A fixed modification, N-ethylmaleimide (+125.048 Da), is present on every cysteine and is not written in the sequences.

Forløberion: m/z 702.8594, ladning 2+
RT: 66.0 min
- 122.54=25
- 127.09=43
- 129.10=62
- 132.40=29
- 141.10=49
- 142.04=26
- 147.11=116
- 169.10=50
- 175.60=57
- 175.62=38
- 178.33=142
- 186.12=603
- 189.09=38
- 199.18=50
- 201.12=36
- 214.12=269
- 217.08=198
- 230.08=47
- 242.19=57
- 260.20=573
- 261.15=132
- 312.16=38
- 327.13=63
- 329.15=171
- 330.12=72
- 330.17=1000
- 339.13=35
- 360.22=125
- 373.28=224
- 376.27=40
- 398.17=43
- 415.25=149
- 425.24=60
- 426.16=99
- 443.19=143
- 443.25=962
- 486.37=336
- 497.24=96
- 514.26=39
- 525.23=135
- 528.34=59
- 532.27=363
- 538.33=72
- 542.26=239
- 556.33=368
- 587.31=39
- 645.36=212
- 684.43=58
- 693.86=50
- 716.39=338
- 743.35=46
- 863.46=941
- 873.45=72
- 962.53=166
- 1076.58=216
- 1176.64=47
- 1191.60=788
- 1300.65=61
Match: NVDNVFAIGDVGGK (prob. 99%)
Error: -0.2 ppm
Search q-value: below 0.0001
Peaks accounted for: 129.10 -> y1-18, 147.11 -> y1, 186.12 -> a2, 214.12 -> b2, 230.08 -> internal DN, 261.15 -> y3, 329.15 -> b3, 360.22 -> y4, 426.16 -> b4-17, 443.19 -> b4, 514.26 -> y6-18, 525.23 -> b5-17, 532.27 -> y6, 542.26 -> b5, 645.36 -> y7, 693.86 -> parent-18^2, 716.39 -> y8, 863.46 -> y9, 873.45 -> b8, 962.53 -> y10, 1076.58 -> y11, 1191.60 -> y12

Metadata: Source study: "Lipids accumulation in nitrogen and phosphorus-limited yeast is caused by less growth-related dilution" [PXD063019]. Species in the dataset: Yarrowia lipolytica and Rhodotorula toruloides. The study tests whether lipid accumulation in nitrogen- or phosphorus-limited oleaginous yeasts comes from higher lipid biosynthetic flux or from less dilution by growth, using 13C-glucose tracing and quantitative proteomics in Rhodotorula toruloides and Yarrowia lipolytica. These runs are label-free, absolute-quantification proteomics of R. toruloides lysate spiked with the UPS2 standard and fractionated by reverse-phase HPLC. Experimental condition: strain: IFO0880; material: cells; method: label-free data-dependent acquisition, Orbitrap Fusion Lumos. Enzymatic digestion was performed using trypsin. Fragmentation was carried out by HCD.